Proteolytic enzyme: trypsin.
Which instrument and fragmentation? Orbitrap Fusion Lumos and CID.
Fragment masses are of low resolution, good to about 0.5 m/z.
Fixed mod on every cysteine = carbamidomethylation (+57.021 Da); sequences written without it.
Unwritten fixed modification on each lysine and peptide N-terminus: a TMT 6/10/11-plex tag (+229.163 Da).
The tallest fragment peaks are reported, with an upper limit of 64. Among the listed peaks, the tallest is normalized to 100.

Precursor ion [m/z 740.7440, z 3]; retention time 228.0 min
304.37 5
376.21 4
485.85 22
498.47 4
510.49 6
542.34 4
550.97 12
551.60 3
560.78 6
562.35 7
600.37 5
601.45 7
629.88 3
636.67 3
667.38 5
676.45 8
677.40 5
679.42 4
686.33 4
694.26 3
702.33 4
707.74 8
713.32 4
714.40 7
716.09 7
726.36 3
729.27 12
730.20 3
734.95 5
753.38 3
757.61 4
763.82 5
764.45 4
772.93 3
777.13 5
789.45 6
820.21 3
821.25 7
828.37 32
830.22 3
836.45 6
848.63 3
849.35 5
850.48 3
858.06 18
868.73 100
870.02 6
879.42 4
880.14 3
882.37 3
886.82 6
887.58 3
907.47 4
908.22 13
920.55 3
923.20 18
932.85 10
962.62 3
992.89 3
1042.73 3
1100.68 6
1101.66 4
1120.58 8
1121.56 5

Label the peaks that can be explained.
376.21 -> y1 | 550.97 -> y7^2 | 560.78 -> b8^2 | 562.35 -> y2 | 601.45 -> y8^2 | 629.88 -> y9^2 | 676.45 -> y3 | 702.33 -> b4 | 707.74 -> b11-H2O^2 or b11-NH3^2 | 772.93 -> b12^2 | 789.45 -> y4 | 849.35 -> b5 | 850.48 -> b5 iso1 | 923.20 -> b14^2 or y14-H2O^2 | 962.62 -> b6 | 1100.68 -> y7 | 1101.66 -> y7 iso1 | 1120.58 -> b8 | 1121.56 -> b8 iso1

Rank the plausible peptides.
QCLAFLGTPDVINWK (0.99)